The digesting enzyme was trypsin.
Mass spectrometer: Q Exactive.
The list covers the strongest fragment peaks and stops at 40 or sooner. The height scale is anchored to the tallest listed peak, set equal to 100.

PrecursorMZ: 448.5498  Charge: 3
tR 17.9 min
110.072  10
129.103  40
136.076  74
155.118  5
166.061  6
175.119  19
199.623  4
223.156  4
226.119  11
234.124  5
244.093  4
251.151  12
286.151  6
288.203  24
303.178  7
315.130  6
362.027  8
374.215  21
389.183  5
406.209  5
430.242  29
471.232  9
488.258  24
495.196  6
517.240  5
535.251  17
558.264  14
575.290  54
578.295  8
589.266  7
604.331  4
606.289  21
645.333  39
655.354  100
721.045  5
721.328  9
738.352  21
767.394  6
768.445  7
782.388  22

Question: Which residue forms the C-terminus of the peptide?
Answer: The residue is arginine (R).

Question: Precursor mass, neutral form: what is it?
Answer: M = (m/z − 1.00728) × 3 = 1342.628 Da.

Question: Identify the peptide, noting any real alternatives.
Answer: KYNEAYSNAQR, 99%

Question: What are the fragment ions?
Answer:
136.076: immonium Y
575.290: y5
488.258: y4
606.289: b5
374.215: y3
738.352: y6
175.119: y1
535.251: b4
558.264: y5-NH3
471.232: y4-NH3
721.328: y6-NH3
578.295: a5
303.178: y2
589.266: b5-NH3
315.130: int(NEA)
286.151: y2-NH3
406.209: b3
389.183: b3-NH3
517.240: b4-H2O
244.093: int(NE)

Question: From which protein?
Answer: UvrABC system protein A (uvrA, A0A0B7GW84, Treponema phagedenis), residues 399 to 409.

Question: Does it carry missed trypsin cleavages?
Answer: After K1; 1 in total.